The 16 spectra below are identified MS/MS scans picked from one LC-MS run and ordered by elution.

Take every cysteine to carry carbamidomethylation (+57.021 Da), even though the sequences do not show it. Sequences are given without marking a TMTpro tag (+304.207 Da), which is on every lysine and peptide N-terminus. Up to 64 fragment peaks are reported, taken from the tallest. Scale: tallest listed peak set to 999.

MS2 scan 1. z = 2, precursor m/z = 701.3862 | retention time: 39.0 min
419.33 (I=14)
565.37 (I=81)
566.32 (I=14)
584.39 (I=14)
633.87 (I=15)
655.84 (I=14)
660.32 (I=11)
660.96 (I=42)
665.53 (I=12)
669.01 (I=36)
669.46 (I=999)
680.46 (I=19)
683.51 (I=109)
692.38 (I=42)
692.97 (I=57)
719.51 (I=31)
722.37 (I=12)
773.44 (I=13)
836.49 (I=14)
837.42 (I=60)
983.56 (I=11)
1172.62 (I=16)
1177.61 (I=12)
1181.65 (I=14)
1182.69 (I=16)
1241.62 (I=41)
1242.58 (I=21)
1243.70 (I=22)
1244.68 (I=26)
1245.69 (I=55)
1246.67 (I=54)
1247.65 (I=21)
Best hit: NM[Oxidation]GVDNK
Probability correct: 90%
Calculated monoisotopic mass: 1400.7579 Da
Interpreted peaks:
  565.37 y2
  419.33 b1
  722.37 b4
  837.42 b5
  692.38 parent-H2O^2

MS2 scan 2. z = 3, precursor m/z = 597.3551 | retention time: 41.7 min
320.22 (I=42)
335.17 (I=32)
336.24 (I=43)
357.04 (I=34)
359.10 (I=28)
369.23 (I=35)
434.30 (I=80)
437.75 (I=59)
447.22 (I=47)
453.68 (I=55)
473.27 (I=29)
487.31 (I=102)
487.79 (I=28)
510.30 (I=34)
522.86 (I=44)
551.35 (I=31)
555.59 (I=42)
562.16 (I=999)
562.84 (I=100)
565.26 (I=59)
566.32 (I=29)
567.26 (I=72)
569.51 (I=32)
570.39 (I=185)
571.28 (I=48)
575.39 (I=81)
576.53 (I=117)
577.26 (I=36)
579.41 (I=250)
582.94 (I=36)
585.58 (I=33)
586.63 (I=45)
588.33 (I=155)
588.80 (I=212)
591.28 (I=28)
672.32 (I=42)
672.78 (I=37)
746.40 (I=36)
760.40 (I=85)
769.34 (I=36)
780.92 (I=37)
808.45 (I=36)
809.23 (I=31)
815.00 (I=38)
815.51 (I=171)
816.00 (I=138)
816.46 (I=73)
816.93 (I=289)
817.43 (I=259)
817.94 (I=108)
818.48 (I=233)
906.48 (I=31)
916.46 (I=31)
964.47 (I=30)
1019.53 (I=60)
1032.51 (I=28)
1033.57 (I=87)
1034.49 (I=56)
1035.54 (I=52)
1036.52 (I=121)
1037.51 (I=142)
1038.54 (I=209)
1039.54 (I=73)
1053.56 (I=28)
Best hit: KHVAGIEGASGR
Probability correct: 90%
Calculated monoisotopic mass: 1789.0456 Da
Interpreted peaks:
  447.22 y5
  576.53 y6
  746.40 y8
  817.43 y9
  916.46 y10
  1053.56 y11
  487.31 b3^2
  808.45 b11^2
  1036.52 y11-NH3

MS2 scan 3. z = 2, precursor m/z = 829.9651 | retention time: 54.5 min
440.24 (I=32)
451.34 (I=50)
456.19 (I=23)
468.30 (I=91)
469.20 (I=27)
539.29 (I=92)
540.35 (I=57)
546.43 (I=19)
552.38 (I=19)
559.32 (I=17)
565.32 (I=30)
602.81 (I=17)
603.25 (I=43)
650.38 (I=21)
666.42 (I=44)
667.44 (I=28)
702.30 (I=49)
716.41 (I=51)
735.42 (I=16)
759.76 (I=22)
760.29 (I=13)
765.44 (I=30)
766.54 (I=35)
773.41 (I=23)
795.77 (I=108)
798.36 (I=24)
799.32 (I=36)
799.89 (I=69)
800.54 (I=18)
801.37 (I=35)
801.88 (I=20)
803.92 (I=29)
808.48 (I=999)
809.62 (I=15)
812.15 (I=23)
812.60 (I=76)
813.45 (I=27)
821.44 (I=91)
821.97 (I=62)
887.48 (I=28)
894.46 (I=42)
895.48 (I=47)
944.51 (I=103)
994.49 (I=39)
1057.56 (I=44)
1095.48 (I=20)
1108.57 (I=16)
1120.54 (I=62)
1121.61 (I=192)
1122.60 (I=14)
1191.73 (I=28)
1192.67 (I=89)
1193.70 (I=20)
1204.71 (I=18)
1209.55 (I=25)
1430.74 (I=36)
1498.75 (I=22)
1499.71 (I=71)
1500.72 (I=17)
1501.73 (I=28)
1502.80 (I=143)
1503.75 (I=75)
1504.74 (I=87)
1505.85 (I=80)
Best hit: YAPEEVNTK
Probability correct: 90%
Calculated monoisotopic mass: 1657.9172 Da
Interpreted peaks:
  451.34 y1
  552.38 y2
  666.42 y3
  1120.54 y7
  468.30 b1
  539.29 b2
  440.24 a1
  469.20 b1 M+1

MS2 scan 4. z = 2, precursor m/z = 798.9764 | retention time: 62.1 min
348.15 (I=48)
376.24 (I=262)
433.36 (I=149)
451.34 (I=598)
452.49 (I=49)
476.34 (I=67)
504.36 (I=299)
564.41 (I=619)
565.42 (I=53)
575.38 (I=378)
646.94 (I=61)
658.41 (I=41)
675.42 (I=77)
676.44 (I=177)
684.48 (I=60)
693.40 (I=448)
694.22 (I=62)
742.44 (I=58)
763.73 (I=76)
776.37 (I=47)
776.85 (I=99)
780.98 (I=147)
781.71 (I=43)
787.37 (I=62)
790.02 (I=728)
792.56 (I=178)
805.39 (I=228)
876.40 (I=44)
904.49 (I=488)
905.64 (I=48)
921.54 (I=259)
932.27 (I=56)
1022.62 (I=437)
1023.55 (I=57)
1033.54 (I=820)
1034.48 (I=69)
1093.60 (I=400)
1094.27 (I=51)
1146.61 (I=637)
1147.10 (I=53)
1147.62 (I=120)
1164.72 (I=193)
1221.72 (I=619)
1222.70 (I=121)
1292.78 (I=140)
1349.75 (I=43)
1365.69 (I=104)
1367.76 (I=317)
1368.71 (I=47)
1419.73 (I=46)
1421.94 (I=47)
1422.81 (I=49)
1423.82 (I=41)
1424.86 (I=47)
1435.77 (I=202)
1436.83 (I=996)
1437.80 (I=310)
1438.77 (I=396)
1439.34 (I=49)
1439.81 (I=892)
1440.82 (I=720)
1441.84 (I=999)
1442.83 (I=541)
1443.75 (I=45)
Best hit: AGAATEVELK
Probability correct: 99%
Calculated monoisotopic mass: 1595.9380 Da
Interpreted peaks:
  451.34 y1
  564.41 y2
  693.40 y3
  792.56 y4
  921.54 y5
  1022.62 y6
  1093.60 y7
  1164.72 y8
  1221.72 y9
  376.24 b1
  433.36 b2
  504.36 b3
  575.38 b4
  805.39 b6
  904.49 b7
  1033.54 b8
  1146.61 b9
  675.42 y3-H2O
  658.41 b5-H2O
  787.37 b6-H2O
  348.15 a1
  476.34 a3
  676.44 b5 or y3-NH3
  790.02 parent-H2O^2
  452.49 y1 M+1
  565.42 y2 M+1
  694.22 y3 M+1
  905.64 b7 M+1
  1023.55 y6 M+1
  1034.48 b8 M+1
  1222.70 y9 M+1

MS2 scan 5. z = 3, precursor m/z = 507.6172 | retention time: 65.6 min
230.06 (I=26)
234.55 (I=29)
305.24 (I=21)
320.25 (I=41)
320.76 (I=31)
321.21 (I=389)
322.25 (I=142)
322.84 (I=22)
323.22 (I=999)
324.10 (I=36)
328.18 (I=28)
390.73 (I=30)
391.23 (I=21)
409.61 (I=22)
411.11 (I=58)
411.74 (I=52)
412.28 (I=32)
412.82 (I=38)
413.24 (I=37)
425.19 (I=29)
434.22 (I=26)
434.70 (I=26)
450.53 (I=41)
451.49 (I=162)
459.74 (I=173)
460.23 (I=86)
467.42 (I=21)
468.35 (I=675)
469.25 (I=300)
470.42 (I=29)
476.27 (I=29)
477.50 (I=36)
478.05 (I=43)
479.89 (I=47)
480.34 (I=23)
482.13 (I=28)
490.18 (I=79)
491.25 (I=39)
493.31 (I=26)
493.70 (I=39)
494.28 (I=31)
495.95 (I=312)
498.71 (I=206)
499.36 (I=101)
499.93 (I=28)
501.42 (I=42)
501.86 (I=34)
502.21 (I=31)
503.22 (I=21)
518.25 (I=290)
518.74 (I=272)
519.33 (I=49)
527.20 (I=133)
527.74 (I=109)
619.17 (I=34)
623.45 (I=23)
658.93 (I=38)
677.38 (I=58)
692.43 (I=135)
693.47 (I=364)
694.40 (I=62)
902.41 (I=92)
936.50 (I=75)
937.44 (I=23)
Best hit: TTWSSSVPVPR
Probability correct: 85%
Other candidates: none of these 15%
Calculated monoisotopic mass: 1519.8319 Da
Interpreted peaks:
  468.35 y4
  693.47 b3
  527.20 b7^2
  498.71 y9-H2O^2
  518.25 b7-H2O^2
  694.40 b3 M+1

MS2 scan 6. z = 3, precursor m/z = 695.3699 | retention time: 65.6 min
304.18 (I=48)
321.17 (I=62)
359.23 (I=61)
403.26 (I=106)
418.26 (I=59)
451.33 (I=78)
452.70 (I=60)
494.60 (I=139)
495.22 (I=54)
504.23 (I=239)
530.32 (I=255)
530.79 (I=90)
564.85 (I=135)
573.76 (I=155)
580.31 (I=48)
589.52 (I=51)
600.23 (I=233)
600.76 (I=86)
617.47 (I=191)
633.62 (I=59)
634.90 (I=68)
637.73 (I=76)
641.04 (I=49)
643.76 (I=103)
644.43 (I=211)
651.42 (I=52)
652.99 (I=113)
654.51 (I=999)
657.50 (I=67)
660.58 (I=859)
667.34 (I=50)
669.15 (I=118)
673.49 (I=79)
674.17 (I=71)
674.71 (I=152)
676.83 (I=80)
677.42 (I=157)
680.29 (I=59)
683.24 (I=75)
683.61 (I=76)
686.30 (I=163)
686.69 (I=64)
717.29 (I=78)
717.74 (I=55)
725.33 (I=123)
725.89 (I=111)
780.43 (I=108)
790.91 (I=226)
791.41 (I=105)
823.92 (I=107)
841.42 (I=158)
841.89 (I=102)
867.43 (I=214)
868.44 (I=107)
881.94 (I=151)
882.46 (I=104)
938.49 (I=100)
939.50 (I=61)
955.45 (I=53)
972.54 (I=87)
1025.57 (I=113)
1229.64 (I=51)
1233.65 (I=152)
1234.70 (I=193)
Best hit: NAVQVDGASASYLTVER
Probability correct: 90%
Calculated monoisotopic mass: 2083.0870 Da
Interpreted peaks:
  304.18 y2
  403.26 y3
  504.23 y4
  617.47 y5
  780.43 y6
  867.43 y7
  938.49 y8
  1025.57 y9
  634.90 y12^2
  717.29 b4
  530.32 b8^2
  573.76 b9^2
  652.99 b11^2
  790.91 b13^2
  841.42 b14^2
  955.45 b16^2
  564.85 b9-H2O^2
  725.33 b12-H2O^2
  881.94 b15-H2O^2
  868.44 y7 M+1
  939.50 y8 M+1

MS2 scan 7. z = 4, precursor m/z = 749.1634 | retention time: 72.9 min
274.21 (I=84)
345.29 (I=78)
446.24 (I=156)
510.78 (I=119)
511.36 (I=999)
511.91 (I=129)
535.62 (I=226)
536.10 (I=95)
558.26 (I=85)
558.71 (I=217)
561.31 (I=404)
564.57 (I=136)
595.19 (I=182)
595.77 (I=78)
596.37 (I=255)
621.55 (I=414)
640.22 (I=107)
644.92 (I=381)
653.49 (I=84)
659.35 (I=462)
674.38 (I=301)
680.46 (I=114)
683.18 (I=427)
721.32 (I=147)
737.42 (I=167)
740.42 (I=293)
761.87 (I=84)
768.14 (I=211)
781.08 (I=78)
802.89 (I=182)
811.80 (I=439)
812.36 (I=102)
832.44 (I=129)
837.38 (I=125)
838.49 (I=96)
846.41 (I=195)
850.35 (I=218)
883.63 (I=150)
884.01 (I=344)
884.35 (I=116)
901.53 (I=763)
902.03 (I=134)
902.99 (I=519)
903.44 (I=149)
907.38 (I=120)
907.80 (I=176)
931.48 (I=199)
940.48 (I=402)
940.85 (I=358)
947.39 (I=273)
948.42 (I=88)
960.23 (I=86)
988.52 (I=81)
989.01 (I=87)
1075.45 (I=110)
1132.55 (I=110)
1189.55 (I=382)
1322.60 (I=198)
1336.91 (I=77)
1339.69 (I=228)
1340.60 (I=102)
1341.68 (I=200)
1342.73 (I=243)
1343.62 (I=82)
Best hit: NAVKPAVANMSLGGGADSALDTAVR
Probability correct: 99%
Calculated monoisotopic mass: 2992.6261 Da
Interpreted peaks:
  274.21 y2
  345.29 y3
  446.24 y4
  561.31 y5
  674.38 y6
  832.44 y8
  947.39 y9
  1075.45 y11
  1132.55 y12
  1189.55 y13
  511.36 b4^2
  644.92 b7^2
  680.46 b8^2
  737.42 b9^2
  846.41 b11^2
  931.48 b13^2
  960.23 b14^2
  989.01 b15^2
  595.19 y13^2 or b6^2
  802.89 b10^2 or y22^3
  902.99 y19^2 or b12^2
  948.42 y9 M+1

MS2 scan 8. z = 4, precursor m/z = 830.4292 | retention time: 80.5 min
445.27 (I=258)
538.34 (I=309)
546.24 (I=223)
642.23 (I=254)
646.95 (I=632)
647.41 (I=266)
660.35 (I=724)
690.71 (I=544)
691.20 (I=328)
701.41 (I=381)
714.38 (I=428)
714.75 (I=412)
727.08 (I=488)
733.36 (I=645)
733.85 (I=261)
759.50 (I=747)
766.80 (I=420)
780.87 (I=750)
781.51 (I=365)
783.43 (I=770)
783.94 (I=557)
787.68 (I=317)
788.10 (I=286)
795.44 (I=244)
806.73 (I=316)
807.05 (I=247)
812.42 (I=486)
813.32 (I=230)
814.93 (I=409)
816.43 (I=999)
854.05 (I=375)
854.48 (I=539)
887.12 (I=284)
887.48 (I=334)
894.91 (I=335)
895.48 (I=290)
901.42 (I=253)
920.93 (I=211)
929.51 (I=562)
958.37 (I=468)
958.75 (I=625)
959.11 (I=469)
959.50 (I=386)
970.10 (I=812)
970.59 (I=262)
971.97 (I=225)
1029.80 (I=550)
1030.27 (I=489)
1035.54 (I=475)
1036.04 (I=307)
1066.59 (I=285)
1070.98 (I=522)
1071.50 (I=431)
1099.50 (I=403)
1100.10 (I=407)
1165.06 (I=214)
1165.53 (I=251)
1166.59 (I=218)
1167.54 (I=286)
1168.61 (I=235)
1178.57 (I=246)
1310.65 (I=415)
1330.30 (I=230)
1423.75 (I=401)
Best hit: VDPAARPEAAGLIGCGVMAGYGAAVNTGGVGR
Probability correct: 99%
Calculated monoisotopic mass: 3317.6934 Da
Interpreted peaks:
  445.27 y5
  546.24 y6
  660.35 y7
  759.50 y8
  901.42 y10
  958.75 y11
  1178.57 y13
  727.08 b12^2
  920.93 b16^2
  970.10 b17^2
  1035.54 b18^2
  1070.98 b19^2
  1099.50 b20^2
  1330.30 b25^2
  642.23 b10^2 or y7-H2O

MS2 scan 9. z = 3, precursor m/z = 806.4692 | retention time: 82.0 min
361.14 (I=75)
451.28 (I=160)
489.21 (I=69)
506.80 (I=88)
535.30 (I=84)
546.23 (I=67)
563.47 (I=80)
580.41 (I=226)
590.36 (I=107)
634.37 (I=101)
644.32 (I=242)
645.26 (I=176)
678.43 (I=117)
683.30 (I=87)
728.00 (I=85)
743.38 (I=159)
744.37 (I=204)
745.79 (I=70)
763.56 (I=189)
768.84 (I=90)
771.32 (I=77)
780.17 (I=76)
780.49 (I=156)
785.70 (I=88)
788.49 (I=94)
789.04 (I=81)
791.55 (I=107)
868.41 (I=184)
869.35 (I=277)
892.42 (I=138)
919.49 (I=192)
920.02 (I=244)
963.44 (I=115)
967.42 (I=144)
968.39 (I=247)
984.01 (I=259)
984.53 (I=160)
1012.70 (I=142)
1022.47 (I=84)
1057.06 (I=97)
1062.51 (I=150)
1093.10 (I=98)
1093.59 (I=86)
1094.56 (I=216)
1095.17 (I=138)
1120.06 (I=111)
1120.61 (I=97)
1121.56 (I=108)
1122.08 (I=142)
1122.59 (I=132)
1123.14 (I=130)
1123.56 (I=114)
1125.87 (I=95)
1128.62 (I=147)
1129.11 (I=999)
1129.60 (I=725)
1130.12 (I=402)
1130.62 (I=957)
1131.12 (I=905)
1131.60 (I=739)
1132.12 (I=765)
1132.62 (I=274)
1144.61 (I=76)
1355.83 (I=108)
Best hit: TEVEEAVTELKEK
Probability correct: 90%
Calculated monoisotopic mass: 2416.3883 Da
Interpreted peaks:
  451.28 y1
  580.41 y2
  1012.70 y3
  506.80 y3^2
  1125.87 y4
  1355.83 y6
  678.43 y6^2
  728.00 y7^2
  535.30 b2
  634.37 b3
  963.44 b6
  1062.51 b7
  920.02 b11^2
  984.01 b12^2
  763.56 y8^2 or b4
  892.42 b5 or y10^2

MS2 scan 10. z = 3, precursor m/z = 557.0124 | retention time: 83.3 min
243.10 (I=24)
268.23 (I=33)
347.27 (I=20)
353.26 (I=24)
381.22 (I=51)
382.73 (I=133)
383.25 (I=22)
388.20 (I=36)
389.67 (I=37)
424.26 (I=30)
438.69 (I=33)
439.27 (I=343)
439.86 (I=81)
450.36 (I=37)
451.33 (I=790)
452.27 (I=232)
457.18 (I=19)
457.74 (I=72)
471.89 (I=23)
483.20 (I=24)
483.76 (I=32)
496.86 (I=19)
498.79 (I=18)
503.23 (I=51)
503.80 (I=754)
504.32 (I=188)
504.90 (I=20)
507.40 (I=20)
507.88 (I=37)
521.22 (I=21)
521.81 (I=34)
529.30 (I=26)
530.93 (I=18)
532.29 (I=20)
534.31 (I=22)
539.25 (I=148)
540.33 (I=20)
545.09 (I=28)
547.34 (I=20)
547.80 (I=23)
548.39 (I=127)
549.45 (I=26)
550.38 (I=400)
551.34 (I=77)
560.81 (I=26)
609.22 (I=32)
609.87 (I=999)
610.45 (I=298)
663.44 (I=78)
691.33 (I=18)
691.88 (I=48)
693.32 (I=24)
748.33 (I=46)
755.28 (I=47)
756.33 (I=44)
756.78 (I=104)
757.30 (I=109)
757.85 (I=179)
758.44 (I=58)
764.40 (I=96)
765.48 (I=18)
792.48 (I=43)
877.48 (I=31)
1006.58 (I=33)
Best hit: GAM[Oxidation]IAIELVK
Probability correct: 99%
Calculated monoisotopic mass: 1668.0141 Da
Interpreted peaks:
  451.33 y1
  550.38 y2
  663.44 y3
  792.48 y4
  693.32 b4
  764.40 b5
  382.73 b5^2
  877.48 b6
  439.27 b6^2
  1006.58 b7
  503.80 b7^2
  609.87 b9^2
  452.27 y1 M+1
  551.34 y2 M+1
  765.48 b5 M+1

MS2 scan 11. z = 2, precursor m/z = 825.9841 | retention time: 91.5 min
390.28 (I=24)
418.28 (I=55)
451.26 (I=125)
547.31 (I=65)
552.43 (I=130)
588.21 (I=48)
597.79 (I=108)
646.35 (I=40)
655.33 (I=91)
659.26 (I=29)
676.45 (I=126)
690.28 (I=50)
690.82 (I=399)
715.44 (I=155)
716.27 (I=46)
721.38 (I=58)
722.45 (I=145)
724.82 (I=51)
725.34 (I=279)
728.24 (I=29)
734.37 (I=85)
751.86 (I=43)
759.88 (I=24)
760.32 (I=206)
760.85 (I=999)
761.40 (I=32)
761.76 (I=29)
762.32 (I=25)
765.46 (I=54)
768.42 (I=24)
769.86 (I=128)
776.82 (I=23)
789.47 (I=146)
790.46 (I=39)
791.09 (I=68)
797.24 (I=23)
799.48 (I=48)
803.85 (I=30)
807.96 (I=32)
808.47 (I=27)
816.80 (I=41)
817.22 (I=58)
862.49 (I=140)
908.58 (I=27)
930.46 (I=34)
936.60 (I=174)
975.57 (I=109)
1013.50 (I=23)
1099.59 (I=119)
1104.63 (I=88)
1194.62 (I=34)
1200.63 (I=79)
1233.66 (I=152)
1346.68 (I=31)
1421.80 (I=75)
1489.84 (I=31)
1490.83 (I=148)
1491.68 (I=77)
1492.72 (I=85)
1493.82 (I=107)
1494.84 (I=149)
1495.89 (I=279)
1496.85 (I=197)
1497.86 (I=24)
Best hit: LEELFYTK
Probability correct: 99%
Calculated monoisotopic mass: 1649.9526 Da
Interpreted peaks:
  451.26 y1
  552.43 y2
  715.44 y3
  862.49 y4
  975.57 y5
  1104.63 y6
  1233.66 y7
  418.28 b1
  547.31 b2
  676.45 b3
  789.47 b4
  936.60 b5
  1099.59 b6
  1200.63 b7
  390.28 a1
  908.58 a5
  716.27 y3 M+1
  790.46 b4 M+1

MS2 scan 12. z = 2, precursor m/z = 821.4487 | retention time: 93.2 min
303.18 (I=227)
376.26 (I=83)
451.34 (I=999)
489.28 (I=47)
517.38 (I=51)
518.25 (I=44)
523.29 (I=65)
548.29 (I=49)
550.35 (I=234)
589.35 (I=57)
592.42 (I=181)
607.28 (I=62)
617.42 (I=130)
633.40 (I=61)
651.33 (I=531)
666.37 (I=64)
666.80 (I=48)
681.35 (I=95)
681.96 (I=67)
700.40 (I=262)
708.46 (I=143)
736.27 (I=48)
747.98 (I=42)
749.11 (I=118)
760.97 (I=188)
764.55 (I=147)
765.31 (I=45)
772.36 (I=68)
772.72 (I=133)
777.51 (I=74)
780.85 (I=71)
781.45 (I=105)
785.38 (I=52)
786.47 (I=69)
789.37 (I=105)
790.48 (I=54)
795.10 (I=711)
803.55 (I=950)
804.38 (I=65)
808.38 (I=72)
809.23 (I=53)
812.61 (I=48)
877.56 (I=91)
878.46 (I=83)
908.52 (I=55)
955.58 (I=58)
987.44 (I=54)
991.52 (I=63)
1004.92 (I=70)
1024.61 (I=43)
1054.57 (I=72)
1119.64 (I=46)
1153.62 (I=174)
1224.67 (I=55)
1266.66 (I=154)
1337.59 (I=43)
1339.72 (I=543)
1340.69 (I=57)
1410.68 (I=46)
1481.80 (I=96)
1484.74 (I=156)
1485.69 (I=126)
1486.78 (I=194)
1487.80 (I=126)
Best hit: AFQILFEADQR
Probability correct: 99%
Calculated monoisotopic mass: 1640.8847 Da
Interpreted peaks:
  303.18 y2
  489.28 y4
  878.46 y7
  991.52 y8
  1119.64 y9
  1266.66 y10
  376.26 b1
  523.29 b2
  651.33 b3
  764.55 b4
  877.56 b5
  1024.61 b6
  1153.62 b7
  1224.67 b8
  1339.72 b9
  633.40 b3-H2O
  812.61 parent-H2O^2
  1340.69 b9 M+1

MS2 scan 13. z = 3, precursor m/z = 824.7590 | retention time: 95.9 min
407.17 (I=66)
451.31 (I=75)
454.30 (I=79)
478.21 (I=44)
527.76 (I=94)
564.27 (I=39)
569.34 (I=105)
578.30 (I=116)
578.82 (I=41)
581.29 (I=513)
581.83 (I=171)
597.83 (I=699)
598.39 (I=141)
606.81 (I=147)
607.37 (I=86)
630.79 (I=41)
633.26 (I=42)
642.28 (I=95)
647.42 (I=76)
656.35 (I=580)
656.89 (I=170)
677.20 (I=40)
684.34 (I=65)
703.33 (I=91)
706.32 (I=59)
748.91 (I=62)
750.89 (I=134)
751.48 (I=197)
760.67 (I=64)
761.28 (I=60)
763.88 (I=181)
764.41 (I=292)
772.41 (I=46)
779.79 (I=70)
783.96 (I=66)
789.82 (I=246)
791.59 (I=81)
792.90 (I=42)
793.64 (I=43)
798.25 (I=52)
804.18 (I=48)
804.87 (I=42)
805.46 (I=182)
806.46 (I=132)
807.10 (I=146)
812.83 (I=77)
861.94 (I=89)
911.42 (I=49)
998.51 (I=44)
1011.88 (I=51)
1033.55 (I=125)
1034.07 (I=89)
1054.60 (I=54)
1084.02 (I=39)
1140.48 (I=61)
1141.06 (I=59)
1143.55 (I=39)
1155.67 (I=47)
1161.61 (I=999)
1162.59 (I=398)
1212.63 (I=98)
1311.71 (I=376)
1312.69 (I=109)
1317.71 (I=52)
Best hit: VIM[Oxidation]QDFTGVPCVVDLATMR
Probability correct: 99%
Calculated monoisotopic mass: 2471.2547 Da
Interpreted peaks:
  407.17 y3
  478.21 y4
  706.32 y6
  805.46 y7
  1161.61 y10
  581.29 y10^2
  630.79 y11^2
  1317.71 y12
  1054.60 b6
  527.76 b6^2
  1155.67 b7
  578.30 b7^2
  1212.63 b8
  606.81 b8^2
  1311.71 b9
  656.35 b9^2
  1033.55 b16^2
  1143.55 y10-H2O
  764.41 a4
  1162.59 y10 M+1
  1312.69 b9 M+1

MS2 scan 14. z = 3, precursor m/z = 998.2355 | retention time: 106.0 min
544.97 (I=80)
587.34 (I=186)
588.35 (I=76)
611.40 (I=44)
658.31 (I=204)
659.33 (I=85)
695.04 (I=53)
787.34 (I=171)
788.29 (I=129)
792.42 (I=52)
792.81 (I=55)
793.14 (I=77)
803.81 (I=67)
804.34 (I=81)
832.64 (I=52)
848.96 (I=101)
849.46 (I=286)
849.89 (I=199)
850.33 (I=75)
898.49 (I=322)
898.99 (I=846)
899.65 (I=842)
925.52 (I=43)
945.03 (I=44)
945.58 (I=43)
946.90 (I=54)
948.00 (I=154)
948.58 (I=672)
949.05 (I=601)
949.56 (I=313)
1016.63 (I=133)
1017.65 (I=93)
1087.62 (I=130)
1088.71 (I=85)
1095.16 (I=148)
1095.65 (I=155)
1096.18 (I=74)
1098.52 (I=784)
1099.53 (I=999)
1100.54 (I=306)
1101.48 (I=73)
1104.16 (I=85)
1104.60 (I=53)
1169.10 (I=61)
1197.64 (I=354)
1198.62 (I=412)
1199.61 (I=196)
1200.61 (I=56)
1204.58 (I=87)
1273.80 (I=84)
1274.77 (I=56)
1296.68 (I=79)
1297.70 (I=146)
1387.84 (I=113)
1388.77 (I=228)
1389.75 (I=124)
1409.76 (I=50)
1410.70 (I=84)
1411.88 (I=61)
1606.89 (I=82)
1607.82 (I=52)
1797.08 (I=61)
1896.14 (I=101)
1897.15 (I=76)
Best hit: LTTLVLAAGQDPVLVVPTLEAPDAER
Probability correct: 90%
Calculated monoisotopic mass: 2991.6817 Da
Interpreted peaks:
  587.34 y5
  658.31 y6
  787.34 y7
  1098.52 y10
  1197.64 y11
  1296.68 y12
  1409.76 y13
  832.64 b5
  945.58 b6
  1016.63 b7
  1087.62 b8
  1387.84 b11
  792.42 b13^2
  849.46 b14^2
  898.99 b15^2
  948.00 b16^2
  1104.16 b19^2
  1095.16 b19-H2O^2 or b19-NH3^2
  588.35 y5 M+1
  659.33 y6 M+1
  1017.65 b7 M+1
  1088.71 b8 M+1

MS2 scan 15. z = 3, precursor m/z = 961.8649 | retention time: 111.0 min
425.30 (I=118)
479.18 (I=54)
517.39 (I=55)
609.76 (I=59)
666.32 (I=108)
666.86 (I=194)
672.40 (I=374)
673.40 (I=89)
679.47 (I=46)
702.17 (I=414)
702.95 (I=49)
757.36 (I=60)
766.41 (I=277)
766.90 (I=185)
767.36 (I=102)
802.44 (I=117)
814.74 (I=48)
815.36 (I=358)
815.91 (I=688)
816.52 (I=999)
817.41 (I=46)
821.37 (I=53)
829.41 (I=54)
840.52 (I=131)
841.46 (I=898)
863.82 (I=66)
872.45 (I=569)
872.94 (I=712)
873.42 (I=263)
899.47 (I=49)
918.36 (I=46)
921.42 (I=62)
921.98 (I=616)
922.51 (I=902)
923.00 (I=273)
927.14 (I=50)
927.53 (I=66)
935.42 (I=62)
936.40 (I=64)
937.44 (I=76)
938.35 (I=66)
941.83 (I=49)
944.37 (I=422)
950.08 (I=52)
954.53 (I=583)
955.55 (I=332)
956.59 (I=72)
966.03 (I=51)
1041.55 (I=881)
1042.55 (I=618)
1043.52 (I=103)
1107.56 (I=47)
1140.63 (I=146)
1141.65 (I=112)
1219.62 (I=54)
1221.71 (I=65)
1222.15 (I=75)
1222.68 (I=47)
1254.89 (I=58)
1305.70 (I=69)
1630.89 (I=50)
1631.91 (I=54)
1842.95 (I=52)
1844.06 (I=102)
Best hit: LVATGDLDELAEVLVSPGQPLWTR
Probability correct: 90%
Calculated monoisotopic mass: 2882.5714 Da
Interpreted peaks:
  672.40 y5
  954.53 y8
  1041.55 y9
  1140.63 y10
  517.39 b2
  666.86 b10^2
  702.17 b11^2
  766.41 b12^2
  1630.89 b13
  815.91 b13^2
  872.94 b14^2
  1842.95 b15
  922.51 b15^2
  840.52 y7-NH3
  936.40 y8-H2O
  937.44 y8-NH3
  757.36 b12-H2O^2
  673.40 y5 M+1
  1141.65 y10 M+1
  1631.91 b13 M+1

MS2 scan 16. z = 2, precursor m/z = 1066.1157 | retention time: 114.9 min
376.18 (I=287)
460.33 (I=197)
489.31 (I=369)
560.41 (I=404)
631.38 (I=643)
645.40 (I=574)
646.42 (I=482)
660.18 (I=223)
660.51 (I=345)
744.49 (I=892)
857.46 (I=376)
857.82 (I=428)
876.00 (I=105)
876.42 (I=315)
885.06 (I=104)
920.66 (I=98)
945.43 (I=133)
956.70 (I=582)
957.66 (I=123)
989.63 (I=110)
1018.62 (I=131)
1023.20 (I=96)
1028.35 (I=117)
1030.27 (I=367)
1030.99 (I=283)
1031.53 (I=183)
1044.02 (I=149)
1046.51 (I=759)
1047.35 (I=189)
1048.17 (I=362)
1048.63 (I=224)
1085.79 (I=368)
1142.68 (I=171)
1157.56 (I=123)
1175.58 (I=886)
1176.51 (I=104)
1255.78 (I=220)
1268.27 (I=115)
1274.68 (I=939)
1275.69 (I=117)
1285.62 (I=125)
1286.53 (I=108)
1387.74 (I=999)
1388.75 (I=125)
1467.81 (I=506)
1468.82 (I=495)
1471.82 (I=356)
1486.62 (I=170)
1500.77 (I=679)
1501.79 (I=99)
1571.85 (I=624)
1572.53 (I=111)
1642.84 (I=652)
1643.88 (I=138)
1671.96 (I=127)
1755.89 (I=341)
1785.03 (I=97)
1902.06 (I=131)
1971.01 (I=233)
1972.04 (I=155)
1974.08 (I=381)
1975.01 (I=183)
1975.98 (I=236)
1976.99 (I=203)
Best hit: AIAALLVEGLTDAEIATR
Probability correct: 99%
Calculated monoisotopic mass: 2130.2221 Da
Interpreted peaks:
  460.33 y4
  660.51 y6
  876.42 y8
  989.63 y9
  1046.51 y10
  1175.58 y11
  1274.68 y12
  1387.74 y13
  1500.77 y14
  1571.85 y15
  1642.84 y16
  1755.89 y17
  376.18 b1
  489.31 b2
  560.41 b3
  631.38 b4
  744.49 b5
  857.46 b6
  956.70 b7
  1085.79 b8
  1142.68 b9
  1255.78 b10
  1471.82 b12
  1671.96 b14
  1785.03 b15
  1157.56 y11-H2O
  957.66 b7 M+1
  1047.35 y10 M+1
  1176.51 y11 M+1
  1275.69 y12 M+1
  1388.75 y13 M+1
  1501.79 y14 M+1
  1643.88 y16 M+1

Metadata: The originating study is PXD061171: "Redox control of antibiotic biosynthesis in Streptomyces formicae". This sample is of Streptomyces formicae origin. Sample conditions: material: whole-cell biomass; medium: SFM agar; time: 5 days growth. Protease: trypsin. MS/MS on Orbitrap Eclipse, fragmentation by CID. The fragment scans are low resolution (about ±0.5 m/z).